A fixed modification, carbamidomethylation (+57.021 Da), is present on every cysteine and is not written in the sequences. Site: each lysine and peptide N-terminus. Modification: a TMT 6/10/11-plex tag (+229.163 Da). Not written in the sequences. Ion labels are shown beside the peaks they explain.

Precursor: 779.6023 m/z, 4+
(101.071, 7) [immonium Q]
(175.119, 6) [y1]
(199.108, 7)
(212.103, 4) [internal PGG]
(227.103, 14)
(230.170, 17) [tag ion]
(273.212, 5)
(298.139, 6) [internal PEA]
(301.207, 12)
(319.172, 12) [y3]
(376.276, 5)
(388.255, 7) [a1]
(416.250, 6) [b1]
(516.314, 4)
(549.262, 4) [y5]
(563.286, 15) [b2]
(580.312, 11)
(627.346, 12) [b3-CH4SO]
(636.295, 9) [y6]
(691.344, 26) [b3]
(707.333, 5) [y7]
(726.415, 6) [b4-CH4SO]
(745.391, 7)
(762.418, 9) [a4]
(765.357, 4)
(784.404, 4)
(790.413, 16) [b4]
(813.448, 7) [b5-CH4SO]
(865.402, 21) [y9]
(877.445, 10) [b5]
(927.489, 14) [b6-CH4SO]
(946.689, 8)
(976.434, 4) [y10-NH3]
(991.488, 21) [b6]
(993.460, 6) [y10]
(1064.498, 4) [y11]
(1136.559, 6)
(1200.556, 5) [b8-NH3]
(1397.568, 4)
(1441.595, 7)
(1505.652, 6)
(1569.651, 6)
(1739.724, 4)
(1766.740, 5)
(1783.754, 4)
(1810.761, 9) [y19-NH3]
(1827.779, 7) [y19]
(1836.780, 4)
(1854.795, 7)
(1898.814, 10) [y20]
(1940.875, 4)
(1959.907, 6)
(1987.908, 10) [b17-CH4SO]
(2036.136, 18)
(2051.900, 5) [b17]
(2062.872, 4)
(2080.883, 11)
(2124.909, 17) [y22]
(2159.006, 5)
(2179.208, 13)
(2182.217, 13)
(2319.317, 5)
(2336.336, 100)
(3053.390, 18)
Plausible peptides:
- WM(ox)QVSNPEAGETVPGGQAQTGASTESGR, carrying a calcium ion in place of two protons (+37.947 Da) at an undetermined site, 85%
- anything else, 15%
Source protein: Cornulin (CRNN, Q9UBG3)
Residues: 387-414
Organism: Homo sapiens

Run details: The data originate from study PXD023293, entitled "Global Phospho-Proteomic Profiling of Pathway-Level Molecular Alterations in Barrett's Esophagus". The biological source of the sample is Homo sapiens. Sample conditions: material: esophageal biopsy; multiplexed: Barrett's esophagus, paired adjacent normal and non-Barrett's control biopsies. The sample was digested using trypsin. The instrument in this experiment was Q Exactive HF-X. The peak lists were processed by MaxQuant, which moves fragments of known charge to their 1+ m/z.